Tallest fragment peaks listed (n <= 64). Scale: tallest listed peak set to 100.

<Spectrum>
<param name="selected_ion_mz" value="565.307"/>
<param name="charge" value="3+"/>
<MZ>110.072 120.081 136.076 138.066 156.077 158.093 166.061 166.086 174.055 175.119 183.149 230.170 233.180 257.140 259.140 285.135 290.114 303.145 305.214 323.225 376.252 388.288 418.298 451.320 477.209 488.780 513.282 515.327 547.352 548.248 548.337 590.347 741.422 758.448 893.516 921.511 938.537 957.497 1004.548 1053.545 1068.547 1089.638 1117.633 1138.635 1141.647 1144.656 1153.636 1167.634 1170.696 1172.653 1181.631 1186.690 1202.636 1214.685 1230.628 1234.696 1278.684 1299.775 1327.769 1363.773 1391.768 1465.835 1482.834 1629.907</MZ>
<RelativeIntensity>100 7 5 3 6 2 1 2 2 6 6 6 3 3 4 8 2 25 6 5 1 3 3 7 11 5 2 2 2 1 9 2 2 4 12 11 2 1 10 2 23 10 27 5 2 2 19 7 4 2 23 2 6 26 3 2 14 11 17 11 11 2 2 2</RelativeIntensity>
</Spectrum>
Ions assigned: y1 +F at 166.086, y2 +H at 303.145, y4 +PI at 513.282, b1 +(+304.21)-A at 376.252, b4 +RPE at 758.448, b5 +Y at 921.511, b6 +M(+15.99) at 1068.547, b7 +L at 1181.631, b8 +P at 1278.684, b9 +I at 1391.768, y2-H2O at 285.135, b2-NH3 at 515.327, b4-NH3 at 741.422, b6-CH4SO at 1004.548, b7-CH4SO at 1117.633, b8-CH4SO at 1214.685, b9-CH4SO at 1327.769, a5 at 893.516, a7 at 1153.636, a9 at 1363.773, imm. H at 110.072, imm. F at 120.081, imm. Y at 136.076, whole tag at 305.214
First choice: (+304.21)-ARPEYM(+15.99)LPIHF, confident
Chemical formula: C73[13C]7H121N17[15N]2O19S
Calculated monoisotopic mass: 1692.8982 Da
Share of listed intensity explained: 70%
Protein: Alpha-1,4 glucan phosphorylase (PYGL, A0A9F2R5Y2)
Protein's organism: Python bivittatus
Cleavage: one end was not made by the enzyme
Order not shown by the fragments: R2-E4

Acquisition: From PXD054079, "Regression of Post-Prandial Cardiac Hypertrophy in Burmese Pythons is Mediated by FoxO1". Sampled organism(s): Python bivittatus. Sample conditions: material: heart ventricle tissue; mixed: pooled feeding timepoints (TMT multiplex). Peptides were generated by digestion with trypsin. Instrument used: Q Exactive HF-X. Note that fragments of known charge are reported as if singly charged.